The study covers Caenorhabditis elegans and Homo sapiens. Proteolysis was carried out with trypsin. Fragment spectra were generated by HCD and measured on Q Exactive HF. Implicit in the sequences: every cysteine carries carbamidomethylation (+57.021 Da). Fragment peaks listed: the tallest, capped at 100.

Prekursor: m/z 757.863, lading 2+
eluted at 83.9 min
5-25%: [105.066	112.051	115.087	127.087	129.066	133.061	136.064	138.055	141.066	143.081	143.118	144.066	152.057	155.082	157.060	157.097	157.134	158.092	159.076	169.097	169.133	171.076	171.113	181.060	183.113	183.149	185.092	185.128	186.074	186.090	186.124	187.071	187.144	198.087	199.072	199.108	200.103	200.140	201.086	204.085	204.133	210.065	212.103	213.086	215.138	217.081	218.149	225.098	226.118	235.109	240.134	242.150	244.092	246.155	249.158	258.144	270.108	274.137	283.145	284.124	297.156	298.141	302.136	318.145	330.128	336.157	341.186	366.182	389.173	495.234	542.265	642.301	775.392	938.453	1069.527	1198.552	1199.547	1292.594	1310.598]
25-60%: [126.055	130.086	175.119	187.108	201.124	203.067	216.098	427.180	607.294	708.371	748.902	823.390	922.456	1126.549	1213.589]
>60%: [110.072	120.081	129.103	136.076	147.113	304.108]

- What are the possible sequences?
  - SDVSGFVDERFEK 99%

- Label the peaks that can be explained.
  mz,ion
120.081,imm. F
129.103,y(1)-H2O
130.086,y(1)-NH3
147.113,y(1)
203.067,b(2)
258.144,y(2)-H2O
274.137,a(3)
284.124,b(3)-H2O
302.136,b(3)
389.173,b(4)
607.294,y(10)++
708.371,y(5)
823.390,y(6)
922.456,y(7)
1069.527,y(8)
1126.549,y(9)
1213.589,y(10)

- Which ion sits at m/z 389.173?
  Ion: b(4). m/z: 389.173. Corresponds to the first 4 residues (SDVS), charge 1+.

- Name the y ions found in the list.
  y1, y5, y6, y7, y8, y9 and y10.

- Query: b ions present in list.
  b2, b3 and b4.

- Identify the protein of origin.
  Beta-lactamase-related domain-containing protein (lact-3, Q21569, Caenorhabditis elegans), residues 34 to 46.